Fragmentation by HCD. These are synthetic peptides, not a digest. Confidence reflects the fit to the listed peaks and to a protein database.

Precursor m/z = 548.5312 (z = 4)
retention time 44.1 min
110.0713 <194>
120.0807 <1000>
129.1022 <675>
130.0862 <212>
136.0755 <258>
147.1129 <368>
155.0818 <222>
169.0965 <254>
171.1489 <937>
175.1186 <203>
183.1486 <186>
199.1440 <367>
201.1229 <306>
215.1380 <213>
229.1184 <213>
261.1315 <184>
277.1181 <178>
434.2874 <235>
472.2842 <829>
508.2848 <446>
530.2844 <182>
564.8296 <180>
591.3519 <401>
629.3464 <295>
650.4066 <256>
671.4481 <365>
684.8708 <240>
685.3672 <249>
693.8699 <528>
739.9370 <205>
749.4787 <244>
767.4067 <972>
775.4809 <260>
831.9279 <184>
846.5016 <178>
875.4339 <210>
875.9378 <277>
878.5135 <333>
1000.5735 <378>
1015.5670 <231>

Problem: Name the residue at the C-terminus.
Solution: Lysine, i.e. K.

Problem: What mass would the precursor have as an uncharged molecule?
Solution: With 1.00728 as the proton mass, (m/z − 1.00728) × 4 = 2190.096 Da.

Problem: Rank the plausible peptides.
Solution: VVENSEFEEIHEVIARYK
Est. probability: 0.99

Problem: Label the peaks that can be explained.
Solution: [(120.0807, "Imm-F"), (767.4067, "y12++"), (171.1489, "a2+"), (129.1022, "y1-H2O+"), (693.8699, "y11++"), (508.2848, "y8++"), (147.1129, "y1+"), (199.1440, "b2+"), (878.5135, "y7+"), (201.1229, "int VE-CO"), (629.3464, "y10++"), (875.9378, "y14++ iso1"), (136.0755, "Imm-Y"), (650.4066, "y5+"), (685.3672, "y11-NH3++"), (749.4787, "y6+"), (684.8708, "y11-H2O++"), (1015.5670, "y8+"), (229.1184, "int VE"), (130.0862, "y1-NH3+"), (875.4339, "y14++"), (110.0713, "Imm-H"), (831.9279, "y13++"), (564.8296, "y9++"), (277.1181, "int EF")]

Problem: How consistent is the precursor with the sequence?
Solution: Calculated m/z 548.5312 implies an error of 0.0 ppm.